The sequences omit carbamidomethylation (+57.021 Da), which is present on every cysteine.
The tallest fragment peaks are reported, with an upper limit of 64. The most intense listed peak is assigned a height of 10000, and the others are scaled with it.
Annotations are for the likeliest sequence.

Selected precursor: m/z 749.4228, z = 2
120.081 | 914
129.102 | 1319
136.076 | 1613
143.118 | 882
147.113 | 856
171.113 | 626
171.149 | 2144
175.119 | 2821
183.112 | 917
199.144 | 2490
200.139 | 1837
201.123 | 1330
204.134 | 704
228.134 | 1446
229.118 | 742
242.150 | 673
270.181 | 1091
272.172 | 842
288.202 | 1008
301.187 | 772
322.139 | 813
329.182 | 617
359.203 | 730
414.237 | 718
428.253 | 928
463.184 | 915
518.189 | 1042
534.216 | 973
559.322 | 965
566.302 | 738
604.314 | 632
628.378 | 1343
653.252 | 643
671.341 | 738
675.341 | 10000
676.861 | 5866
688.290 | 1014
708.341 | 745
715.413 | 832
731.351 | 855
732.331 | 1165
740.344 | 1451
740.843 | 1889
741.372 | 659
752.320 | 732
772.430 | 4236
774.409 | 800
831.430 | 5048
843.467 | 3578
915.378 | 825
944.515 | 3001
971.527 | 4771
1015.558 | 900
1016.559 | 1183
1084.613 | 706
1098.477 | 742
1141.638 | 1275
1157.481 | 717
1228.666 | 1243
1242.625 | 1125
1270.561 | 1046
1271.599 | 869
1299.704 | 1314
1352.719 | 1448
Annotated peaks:
175.119,y1 +R
288.202,y2 +I
628.378,y6
715.413,y7 +S
772.430,y8 +G
843.467,y9 +A
971.527,y10 +Q
1084.613,y11 +I
1141.638,y12 +G
1228.666,y13 +S
1299.704,y14 +A
199.144,b2 +VV
270.181,b3 +A
414.237,b5 +SG
171.149,a2
329.182,ASGI internal
Peptide call: VVASGIQAGSGPSVIR
Estimated probability: 99%
Monoisotopic mass: 1496.8311 Da; Share of listed intensity explained: 31%; Bonds covered: 11 of 15; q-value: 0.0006; Specificity: one end was not made by the enzyme

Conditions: The enzyme used for digestion was trypsin. Data were collected with HCD fragmentation on Q Exactive.